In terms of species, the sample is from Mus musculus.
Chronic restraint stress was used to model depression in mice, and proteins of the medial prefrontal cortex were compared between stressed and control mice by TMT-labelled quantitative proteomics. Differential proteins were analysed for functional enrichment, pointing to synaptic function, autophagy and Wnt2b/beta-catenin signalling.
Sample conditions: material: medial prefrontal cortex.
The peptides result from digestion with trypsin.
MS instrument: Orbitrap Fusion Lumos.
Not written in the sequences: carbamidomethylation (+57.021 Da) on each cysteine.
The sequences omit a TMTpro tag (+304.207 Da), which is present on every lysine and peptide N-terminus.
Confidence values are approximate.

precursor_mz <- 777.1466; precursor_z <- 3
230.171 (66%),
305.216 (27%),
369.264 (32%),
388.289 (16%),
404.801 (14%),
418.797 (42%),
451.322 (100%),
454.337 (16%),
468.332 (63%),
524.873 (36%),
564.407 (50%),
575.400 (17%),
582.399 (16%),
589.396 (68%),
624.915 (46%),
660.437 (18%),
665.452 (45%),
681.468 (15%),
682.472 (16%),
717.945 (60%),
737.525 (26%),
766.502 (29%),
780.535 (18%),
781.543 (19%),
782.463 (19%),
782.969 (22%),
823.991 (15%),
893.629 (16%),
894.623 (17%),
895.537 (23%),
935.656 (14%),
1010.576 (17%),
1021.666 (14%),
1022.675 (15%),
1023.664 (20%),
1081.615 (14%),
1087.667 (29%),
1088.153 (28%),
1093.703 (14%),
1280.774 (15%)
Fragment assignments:
y1+ +K 451.322
y2+ +L 564.407
y3+ +T 665.452
y4+ +T 766.502
y5+ +E 895.537
y6+ +D 1010.576
y7+ +A 1081.615
b1+ +K 737.525
b1++ 369.264
b2++ +V 418.797
b3+ +V 935.656
b3++ 468.332
b4++ +L 524.873
b5++ +E 589.396
b6++ +A 624.915
b7++ +A 660.437
b8++ +D 717.945
b9++ +E 782.463
b10-H2O++ 823.991
whole tag 305.216
b9++ 13C 782.969
Suggested sequence: KVVLEAADETTLK [99%]
Chemical formula: C86[13C]21H184N18[15N]6O31
Cleavages seen: 12 of 12